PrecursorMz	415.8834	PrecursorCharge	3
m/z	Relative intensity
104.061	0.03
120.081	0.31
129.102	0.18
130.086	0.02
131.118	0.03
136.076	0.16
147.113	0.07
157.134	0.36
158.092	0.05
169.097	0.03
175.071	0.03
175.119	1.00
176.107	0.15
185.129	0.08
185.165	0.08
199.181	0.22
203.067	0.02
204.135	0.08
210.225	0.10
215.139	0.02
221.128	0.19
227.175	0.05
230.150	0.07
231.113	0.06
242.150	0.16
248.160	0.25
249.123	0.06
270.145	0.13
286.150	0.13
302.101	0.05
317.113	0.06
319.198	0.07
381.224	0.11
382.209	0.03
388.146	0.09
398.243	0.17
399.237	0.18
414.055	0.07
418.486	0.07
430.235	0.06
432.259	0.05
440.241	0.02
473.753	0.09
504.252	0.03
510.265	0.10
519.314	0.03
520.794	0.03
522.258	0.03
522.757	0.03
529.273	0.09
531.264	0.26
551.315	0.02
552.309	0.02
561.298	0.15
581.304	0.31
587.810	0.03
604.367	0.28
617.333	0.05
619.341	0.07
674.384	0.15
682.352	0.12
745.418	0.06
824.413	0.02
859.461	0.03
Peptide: ALDSNAIEKER (90%)
PTMs: none
Calculated mass: 1244.6361 Da
Explained intensity: 37%
Bonds covered: 9 of 10
Protein: Large ribosomal subunit assembly factor BipA (bipA, A0A3Q8CM46)
Protein's organism: Liquorilactobacillus hordei
Measured neutral mass: 1244.628 Da
Order not fixed by the main ion series: K9-E10
Peak assignments: y1 (175.119); y3 (432.259); y4 (561.298); y5 (674.384); y6 (745.418); y7 (859.461); y7^2+ (430.235); y8^2+ (473.753); y9^2+ (531.264); y10^2+ (587.810); b2 (185.129); y1-17 (158.092); y2-18 (286.150); y9-18^2+ (522.258); y9-17^2+ (522.757); a2 (157.134); internal DSNA (388.146)

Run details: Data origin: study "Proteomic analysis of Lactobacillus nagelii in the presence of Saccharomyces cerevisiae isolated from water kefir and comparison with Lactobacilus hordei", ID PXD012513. Label-free proteomics of water kefir lactic acid bacteria (Lactobacillus nagelii and Lactobacillus hordei) grown alone or in co-culture with Saccharomyces cerevisiae, to predict metabolic exchange between bacteria and yeast. Cultures were grown in water kefir medium for 10 h in triplicate; this dataset holds a single-culture L. hordei run. Digestion of the proteins employed trypsin. Spectra were recorded on Q Exactive HF using HCD fragmentation.